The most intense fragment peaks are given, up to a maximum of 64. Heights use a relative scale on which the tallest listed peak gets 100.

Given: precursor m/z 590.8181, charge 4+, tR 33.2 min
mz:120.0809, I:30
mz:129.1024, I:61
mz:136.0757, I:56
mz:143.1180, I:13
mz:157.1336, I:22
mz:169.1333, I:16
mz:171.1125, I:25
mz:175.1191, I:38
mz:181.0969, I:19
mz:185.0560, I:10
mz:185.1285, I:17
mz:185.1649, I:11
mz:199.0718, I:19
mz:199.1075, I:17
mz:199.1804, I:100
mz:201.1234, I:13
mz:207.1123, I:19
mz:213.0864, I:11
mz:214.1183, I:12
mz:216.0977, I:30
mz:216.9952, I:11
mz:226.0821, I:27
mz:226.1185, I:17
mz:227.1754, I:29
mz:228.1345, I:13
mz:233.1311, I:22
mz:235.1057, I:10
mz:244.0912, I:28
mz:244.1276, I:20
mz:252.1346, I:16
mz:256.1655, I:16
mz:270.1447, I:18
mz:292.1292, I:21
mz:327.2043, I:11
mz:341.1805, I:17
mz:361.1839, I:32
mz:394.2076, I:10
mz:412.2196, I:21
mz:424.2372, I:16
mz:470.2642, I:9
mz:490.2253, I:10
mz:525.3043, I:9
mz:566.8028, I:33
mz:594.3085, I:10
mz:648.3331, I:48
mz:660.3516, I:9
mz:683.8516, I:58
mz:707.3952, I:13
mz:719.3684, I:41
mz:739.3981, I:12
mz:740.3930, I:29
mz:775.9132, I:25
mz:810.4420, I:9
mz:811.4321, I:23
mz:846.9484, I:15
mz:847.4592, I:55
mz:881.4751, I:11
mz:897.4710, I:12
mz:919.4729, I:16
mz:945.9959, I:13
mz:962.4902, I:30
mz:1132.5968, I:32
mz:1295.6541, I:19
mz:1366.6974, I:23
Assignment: IINEPTAAAIAYGLDKKTEGER [0.99]
Formula: C103H170N28O35
Calculated monoisotopic mass: 2359.2383 Da
Precursor error: +2.1 ppm
Share of listed intensity explained: 81%
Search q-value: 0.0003
Measured neutral mass: 2359.243 Da
Order taken from the database: N3-E4, G13-L14, K17-T18, G20-E21
Annotated peaks:
ion	m/z
a(2)	199.1804
y(12) 2+	683.8516
imm(Y)	136.0757
y(7)	847.4592
y(11) 2+	648.3331
y(6)	719.3684
y(1)	175.1191
y(10) 2+	566.8028
y(10)	1132.5968
y(3)	361.1839
y(8)	962.4902
int NE-CO	216.0977
b(2)	227.1754
y(13) 2+	740.3930
int NE	244.0912
int NE-H2O	226.0821
y(14) 2+	775.9132
int GL	171.1125
y(15) 2+	811.4321
y(12)	1366.6974
int AI-CO	157.1336
int AYG	292.1292
int PTAAA	412.2196
int DK	244.1276
y(11)	1295.6541
int AY-CO	207.1123
y(3) 2+	181.0969
int PTA	270.1447
int AI	185.1285
int PT	199.1075
int PTAA	341.1805
int PTA-H2O	252.1346
y(7) 2+	424.2372
int AAI	256.1655
y(16) 2+	846.9484
y(18) 2+	945.9959
int GL-CO	143.1180
int IN	228.1345
y(17) 2+	897.4710
b(7)	739.3981
int AAA	214.1183
int AAAI	327.2043
b(9)	881.4751
y(4)	490.2253
int AY	235.1057
b(4)	470.2642
b(8)	810.4420
int PTAAAI	525.3043

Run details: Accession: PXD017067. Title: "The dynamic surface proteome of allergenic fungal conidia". The sample: organism: Alternaria alternata; material: resting conidia. Proteins were cut into peptides with trypsin. The instrument was Q Exactive.